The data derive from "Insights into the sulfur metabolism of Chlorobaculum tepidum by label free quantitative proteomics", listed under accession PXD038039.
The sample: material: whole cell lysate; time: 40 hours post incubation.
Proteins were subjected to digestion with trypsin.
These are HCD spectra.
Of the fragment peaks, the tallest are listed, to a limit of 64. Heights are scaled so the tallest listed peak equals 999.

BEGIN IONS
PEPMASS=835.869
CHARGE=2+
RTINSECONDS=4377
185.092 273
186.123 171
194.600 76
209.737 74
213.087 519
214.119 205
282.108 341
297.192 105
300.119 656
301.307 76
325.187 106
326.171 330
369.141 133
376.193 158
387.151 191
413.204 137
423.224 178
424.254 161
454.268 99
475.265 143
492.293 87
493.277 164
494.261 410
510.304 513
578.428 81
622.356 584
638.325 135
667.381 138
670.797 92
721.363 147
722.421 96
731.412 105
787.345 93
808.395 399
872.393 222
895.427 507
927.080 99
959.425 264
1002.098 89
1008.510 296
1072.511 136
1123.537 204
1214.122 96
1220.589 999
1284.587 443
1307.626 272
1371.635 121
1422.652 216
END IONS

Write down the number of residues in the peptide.
Number of residues: 15.

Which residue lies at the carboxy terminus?
It is arginine (R).

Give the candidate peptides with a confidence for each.
  SPDSPDLSSM[+15.9949]YVNSR - 0.99

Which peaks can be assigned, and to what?
376.193 -> y3; 475.265 -> y4; 638.325 -> y5; 872.393 -> y7; 959.425 -> y8; 1072.511 -> y9; 1284.587 -> y11; 185.092 -> b2; 300.119 -> b3; 387.151 -> b4; 721.363 -> y6-CH4SO; 808.395 -> y7-CH4SO; 895.427 -> y8-CH4SO; 1008.510 -> y9-CH4SO; 1123.537 -> y10-CH4SO; 1220.589 -> y11-CH4SO; 1307.626 -> y12-CH4SO; 1422.652 -> y13-CH4SO; 282.108 -> b3-H2O; 369.141 -> b4-H2O; 326.171 -> internal PDL; 413.204 -> internal SPDL

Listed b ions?
b2, b3 and b4.

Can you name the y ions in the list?
y3, y4, y5, y7, y8, y9 and y11.

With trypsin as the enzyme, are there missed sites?
It has none.